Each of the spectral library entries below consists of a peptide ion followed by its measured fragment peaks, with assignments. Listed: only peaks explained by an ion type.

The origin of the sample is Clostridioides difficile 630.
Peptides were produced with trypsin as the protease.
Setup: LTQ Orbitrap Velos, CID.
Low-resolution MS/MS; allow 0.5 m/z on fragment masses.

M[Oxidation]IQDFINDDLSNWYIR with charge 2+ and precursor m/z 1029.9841
389.3 <6> (b3)
451.3 <30> (y3)
504.3 <11> (b4)
623.5 <6> (a5)
634.3 <6> (b5-17)
637.4 <32> (y4)
638.4 <8> (y4 13C)
651.3 <20> (b5)
652.4 <8> (b5 13C)
751.5 <28> (y5)
752.4 <15> (y5 13C)
764.4 <28> (b6)
765.4 <9> (b6 13C)
838.5 <65> (y6)
839.4 <20> (y6 13C)
878.4 <10> (b7)
900.0 <22> (y14^2)
951.6 <17> (y7)
952.6 <7> (y7 13C)
993.4 <15> (b8)
994.5 <7> (b8 13C)
1066.6 <23> (y8)
1067.5 <15> (y8 13C)
1108.5 <10> (b9)
1181.7 <28> (y9)
1182.7 <16> (y9 13C)
1204.6 <11> (b10-17)
1221.6 <22> (b10)
1222.7 <9> (b10 13C)
1295.7 <100> (y10)
1296.7 <60> (y10 13C)
1308.7 <11> (b11)
1309.7 <6> (b11 13C)
1408.8 <43> (y11)
1409.8 <36> (y11 13C)
1422.8 <9> (b12)
1591.8 <13> (b13-17)
1592.8 <6> (b13-17 13C)
1608.8 <25> (b13)
1609.8 <21> (b13 13C)
1671.0 <13> (y13)
1672.0 <16> (y13 13C)
1771.9 <9> (b14)
1773.0 <8> (b14 13C)
1799.0 <7> (y14)
1884.8 <11> (b15)
1886.0 <11> (b15 13C)
Confidence: 0.99

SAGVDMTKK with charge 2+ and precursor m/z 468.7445
159.1 <11> (b2)
216.1 <11> (b3)
315.2 <7> (b4)
389.8 <100> (y7^2)
425.3 <49> (y8^2)
430.2 <10> (b5)
459.9 <70> (p-18^2)
507.3 <20> (y4)
604.3 <6> (y5-18)
622.3 <57> (y5)
623.3 <14> (y5 13C)
662.3 <5> (b7)
721.5 <10> (y6)
778.4 <71> (y7)
779.4 <20> (y7 13C)
790.4 <7> (b8)
Confidence: 0.99

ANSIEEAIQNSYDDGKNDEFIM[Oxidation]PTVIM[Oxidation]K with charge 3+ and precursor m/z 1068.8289
698.4 <18> (b7-17)
704.4 <74> (y6)
705.5 <24> (y6 13C)
811.5 <29> (b8-17)
827.8 <26> (y14^2)
851.5 <69> (y7)
852.5 <28> (y7 13C)
943.2 <42> (y16^2)
956.7 <16> (b9)
964.7 <32> (y8)
1024.5 <20> (y17^2)
1111.9 <41> (y9)
1112.8 <24> (y9 13C)
1121.4 <22> (b20^2)
1125.3 <93> (y19^2)
1177.7 <32> (b21^2)
1189.4 <100> (y20^2)
1245.9 <93> (y21^2)
1251.3 <65> (b22^2)
1281.4 <73> (y22^2)
1346.1 <56> (y23^2)
1400.0 <31> (b25^2)
1410.6 <92> (y24^2)
1467.1 <17> (y25^2)
Confidence: 0.99

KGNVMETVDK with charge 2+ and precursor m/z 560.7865
244.1 <16> (y2-18)
262.2 <7> (y2)
382.3 <4> (b4-17)
462.4 <13> (y4)
530.4 <3> (b5)
551.6 <100> (p-18^2)
591.3 <4> (y5)
659.4 <8> (b6)
705.5 <13> (y6-17)
706.4 <5> (y6-17 13C)
722.4 <18> (y6)
723.5 <4> (y6 13C)
760.6 <4> (b7)
821.5 <4> (y7)
841.6 <5> (b8-18)
859.5 <17> (b8)
860.5 <6> (b8 13C)
935.6 <6> (y8)
974.6 <22> (b9)
992.5 <33> (y9)
993.5 <13> (y9 13C)
Confidence: 0.99

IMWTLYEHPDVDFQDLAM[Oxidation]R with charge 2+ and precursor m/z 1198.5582
506.3 <9> (y4)
896.6 <29> (y7)
897.5 <11> (y7 13C)
919.5 <14> (b7-18)
1011.4 <11> (y8)
1012.5 <8> (y8 13C)
1046.5 <28> (a8)
1056.6 <7> (b8-18)
1074.5 <49> (b8)
1075.6 <40> (b8 13C)
1110.7 <18> (y9)
1258.7 <49> (a10)
1286.7 <19> (b10)
1287.7 <10> (b10 13C)
1322.7 <100> (y11)
1323.7 <59> (y11 13C)
1459.7 <38> (y12)
1460.8 <28> (y12 13C)
1500.8 <26> (b12)
1501.7 <24> (b12 13C)
1588.8 <12> (y13)
1751.9 <14> (y14)
1753.0 <15> (y14 13C)
1891.0 <14> (b15)
Confidence: 0.99